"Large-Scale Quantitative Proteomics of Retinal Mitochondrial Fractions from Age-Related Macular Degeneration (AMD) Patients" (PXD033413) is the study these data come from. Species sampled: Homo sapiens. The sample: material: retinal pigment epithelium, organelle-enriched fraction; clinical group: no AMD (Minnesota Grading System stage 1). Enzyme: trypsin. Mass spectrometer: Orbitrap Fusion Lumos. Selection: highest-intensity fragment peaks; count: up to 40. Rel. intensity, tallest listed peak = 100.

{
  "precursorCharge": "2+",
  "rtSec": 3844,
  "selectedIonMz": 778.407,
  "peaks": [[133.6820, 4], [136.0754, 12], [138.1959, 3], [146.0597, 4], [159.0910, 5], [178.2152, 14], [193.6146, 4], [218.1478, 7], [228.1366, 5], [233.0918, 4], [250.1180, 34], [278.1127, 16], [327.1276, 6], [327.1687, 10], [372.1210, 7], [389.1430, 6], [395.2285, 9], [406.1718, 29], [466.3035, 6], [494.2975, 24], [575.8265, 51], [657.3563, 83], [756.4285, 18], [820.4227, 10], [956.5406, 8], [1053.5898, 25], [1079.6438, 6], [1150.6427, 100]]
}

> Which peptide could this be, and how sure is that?
1. NYQPPTVVPGGDLAK (99%)

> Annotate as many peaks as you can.
imm(Y) = 136.0754 | y2 = 218.1478 | a2 = 250.1180 | b2 = 278.1127 | PGGD internal = 327.1276 | b3-17 = 389.1430 | PPTV internal = 395.2285 | b3 = 406.1718 | PPTVV internal = 494.2975 | y12(2+) = 575.8265 | y7 = 657.3563 | y8 = 756.4285 | y10 = 956.5406 | y11 = 1053.5898 | y12 = 1150.6427

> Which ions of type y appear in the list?
y2, y7, y8, y10, y11 and y12.